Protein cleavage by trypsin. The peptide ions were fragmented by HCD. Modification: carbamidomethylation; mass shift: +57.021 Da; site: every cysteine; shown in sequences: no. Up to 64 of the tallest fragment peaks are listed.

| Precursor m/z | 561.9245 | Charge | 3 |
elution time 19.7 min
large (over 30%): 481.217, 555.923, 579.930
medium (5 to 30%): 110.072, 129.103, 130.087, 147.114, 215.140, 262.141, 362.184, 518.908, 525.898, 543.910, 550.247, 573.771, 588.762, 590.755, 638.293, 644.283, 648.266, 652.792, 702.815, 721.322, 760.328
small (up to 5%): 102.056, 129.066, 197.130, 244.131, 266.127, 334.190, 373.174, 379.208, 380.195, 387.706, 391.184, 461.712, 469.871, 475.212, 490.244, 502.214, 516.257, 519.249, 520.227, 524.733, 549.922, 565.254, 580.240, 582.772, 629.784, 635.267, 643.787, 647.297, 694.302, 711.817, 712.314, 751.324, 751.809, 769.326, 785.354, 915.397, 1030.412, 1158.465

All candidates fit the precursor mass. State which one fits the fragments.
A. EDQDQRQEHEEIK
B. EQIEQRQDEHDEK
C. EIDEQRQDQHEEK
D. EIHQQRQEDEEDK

EIHQQRQEDEEDK (D).

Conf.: 0.99
Peak labels: a1 at 102.056 | imm(H) at 110.072 | y1-H2O at 129.103 | y1-NH3 at 130.087 | y1 at 147.114 | a2 at 215.140 | y2-H2O at 244.131 | y2 at 262.141 | int. HQ at 266.127 | b3-H2O at 362.184 | y3-H2O at 373.174 | int. IHQ at 379.208 | b3 at 380.195 | b6-H2O^2+ at 387.706 | y3 at 391.184 | y11^3+ at 481.217 | b4-H2O at 490.244 | y4-H2O at 502.214 | b8-H2O^2+ at 516.257 | y4 at 520.227 | y8^2+ at 524.733 | p-H2O^3+ at 555.923 | b9-H2O^2+ at 573.771 | b9^2+ at 582.772 | y9^2+ at 588.762 | b10-H2O^2+ at 638.293 | y10-H2O^2+ at 643.787 | y10-NH3^2+ at 644.283 | b10^2+ at 647.297 | y10^2+ at 652.792 | b11-H2O^2+ at 702.815 | b11^2+ at 711.817 | y11-H2O^2+ at 712.314 | y11^2+ at 721.322 | b12-H2O^2+ at 760.328 | b12^2+ at 769.326